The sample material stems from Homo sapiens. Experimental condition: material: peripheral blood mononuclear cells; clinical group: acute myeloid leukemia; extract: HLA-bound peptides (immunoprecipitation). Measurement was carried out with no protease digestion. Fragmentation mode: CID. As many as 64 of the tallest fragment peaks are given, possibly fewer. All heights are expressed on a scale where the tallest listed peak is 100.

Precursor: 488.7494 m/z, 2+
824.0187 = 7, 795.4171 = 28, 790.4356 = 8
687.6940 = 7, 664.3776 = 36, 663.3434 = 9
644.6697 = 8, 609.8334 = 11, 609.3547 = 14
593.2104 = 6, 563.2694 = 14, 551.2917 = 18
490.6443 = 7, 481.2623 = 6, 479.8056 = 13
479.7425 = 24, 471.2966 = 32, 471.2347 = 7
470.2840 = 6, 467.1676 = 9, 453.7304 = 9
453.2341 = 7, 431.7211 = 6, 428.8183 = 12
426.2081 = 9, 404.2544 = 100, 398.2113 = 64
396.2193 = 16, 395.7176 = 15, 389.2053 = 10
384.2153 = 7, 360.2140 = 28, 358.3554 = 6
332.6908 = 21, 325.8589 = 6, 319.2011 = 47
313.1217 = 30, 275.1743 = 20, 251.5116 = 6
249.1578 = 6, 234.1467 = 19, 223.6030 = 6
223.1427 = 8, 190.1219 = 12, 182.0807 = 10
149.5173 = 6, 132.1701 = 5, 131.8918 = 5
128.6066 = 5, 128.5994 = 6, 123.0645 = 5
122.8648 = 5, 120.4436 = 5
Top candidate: ADKVHLMY, probability 99%
Theoretical neutral mass: 975.4848 Da | Mass error: -0.6 ppm | Explained intensity: 40% | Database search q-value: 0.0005 | From protein: E3 ubiquitin/ISG15 ligase TRIM25 (TRIM25, Q14258)
Explained peaks: b7++ at 398.2113, b6 at 664.3776, y2 at 313.1217, b7 at 795.4171, precursor-H2O++ at 479.7425, b6++ at 332.6908, b5 at 551.2917, b4-H2O at 396.2193, y6++ at 395.7176, y4 at 563.2694, b7-H2O++ at 389.2053, y1 at 182.0807, y3 at 426.2081, y6 at 790.4356, y7++ at 453.2341, VHLM internal at 481.2623